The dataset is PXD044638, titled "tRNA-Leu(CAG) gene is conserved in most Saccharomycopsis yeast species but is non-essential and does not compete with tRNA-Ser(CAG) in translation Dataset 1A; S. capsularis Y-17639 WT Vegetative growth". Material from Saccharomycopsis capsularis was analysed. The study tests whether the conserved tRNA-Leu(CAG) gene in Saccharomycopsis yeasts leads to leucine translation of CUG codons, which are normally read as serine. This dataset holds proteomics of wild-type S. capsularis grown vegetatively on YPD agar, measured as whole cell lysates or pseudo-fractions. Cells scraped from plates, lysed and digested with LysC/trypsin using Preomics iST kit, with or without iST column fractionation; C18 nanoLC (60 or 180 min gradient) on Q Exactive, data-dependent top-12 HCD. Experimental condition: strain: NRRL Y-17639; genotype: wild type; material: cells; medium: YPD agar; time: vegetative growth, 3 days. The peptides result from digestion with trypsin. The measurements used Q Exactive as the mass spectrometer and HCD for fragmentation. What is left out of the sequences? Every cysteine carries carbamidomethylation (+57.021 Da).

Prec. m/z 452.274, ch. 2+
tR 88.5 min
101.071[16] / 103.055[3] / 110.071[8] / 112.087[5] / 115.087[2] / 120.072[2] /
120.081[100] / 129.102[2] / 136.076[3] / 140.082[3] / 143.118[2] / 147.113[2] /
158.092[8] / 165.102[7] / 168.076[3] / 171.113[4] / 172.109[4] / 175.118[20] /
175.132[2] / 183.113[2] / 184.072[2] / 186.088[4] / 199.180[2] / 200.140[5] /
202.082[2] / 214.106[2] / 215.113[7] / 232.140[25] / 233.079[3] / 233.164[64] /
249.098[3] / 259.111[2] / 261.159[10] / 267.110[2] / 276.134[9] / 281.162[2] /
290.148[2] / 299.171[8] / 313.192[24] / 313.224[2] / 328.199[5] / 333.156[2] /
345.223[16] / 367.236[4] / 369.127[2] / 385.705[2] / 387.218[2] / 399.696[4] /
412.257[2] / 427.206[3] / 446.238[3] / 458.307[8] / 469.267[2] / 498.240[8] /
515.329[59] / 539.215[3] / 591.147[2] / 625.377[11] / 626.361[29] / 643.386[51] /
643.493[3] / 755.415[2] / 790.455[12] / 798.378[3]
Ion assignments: {"175.12": "y1", "232.14": "y2", "345.22": "y3", "458.31": "y4", "515.33": "y5", "643.39": "y6", "790.46": "y7", "261.16": "b2", "446.24": "b4", "158.09": "y1-NH3", "215.11": "y2-NH3", "328.20": "y3-NH3", "626.36": "y6-NH3", "387.22": "y7-NH3++", "233.16": "a2", "143.12": "internal-GL-CO", "171.11": "internal-GL", "186.09": "internal-QG", "276.13": "internal-FQ", "299.17": "internal-QGL", "333.16": "internal-FQG", "412.26": "internal-QGLI", "101.07": "Q immonium", "112.09": "R-NH3 immonium", "120.08": "F immonium"}
Sequences that fit:
  LFQGLIGR [99%]
Mods: none; Calculated mass: 902.5338 Da; Matched intensity: 77%; Bonds covered: 7 of 7; From protein: ADP-ribosylation factor (DASC09_007570, A0AAV5QFB2); Location: 8-15; Order not fixed by the main ion series: none